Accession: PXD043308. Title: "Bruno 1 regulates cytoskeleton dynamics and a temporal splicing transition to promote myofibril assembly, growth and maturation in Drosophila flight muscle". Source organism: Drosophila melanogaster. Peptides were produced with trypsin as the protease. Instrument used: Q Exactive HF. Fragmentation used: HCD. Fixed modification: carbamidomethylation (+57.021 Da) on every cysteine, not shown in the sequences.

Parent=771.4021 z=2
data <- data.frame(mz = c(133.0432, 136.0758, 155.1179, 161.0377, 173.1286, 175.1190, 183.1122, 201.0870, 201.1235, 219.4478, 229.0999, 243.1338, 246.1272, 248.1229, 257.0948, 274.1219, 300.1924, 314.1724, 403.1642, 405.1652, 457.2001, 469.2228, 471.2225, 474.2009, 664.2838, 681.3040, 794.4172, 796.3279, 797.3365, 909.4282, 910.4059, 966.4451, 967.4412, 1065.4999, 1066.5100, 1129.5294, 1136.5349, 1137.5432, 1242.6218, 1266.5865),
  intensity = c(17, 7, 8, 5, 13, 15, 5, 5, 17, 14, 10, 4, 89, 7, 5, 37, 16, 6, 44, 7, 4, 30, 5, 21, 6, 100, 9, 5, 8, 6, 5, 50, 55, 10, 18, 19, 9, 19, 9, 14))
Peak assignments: imm Y (136.0758) | a2 (173.1286) | y1 (175.1190) | b2-H2O (183.1122) | b2 (201.1235) | b3 (300.1924) | y7 (794.4172) | y10 (1129.5294) | y11 (1242.6218)
Hits:
1. TVVLYGDLGSSQFR (prob. 0.99)
Mods: none; Formula: C69H108N18O22; Monoisotopic mass: 1540.7886 Da; Precursor error: +0.7 ppm; Intensity explained: 15%; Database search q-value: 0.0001; Observed mass: 1540.790 Da; Stretches of unproven order: T1-V2, Y5-D7, L8-F13
Further peaks fit a co-eluting peptide: CLEAVGLDPDMYR [z=2] - b2 (274.1219) | b3 (403.1642) | y3 (469.2228) | b4 (474.2009) | y5 (681.3040) | y6 (796.3279) | y9 (1065.4999) | y10 (1136.5349)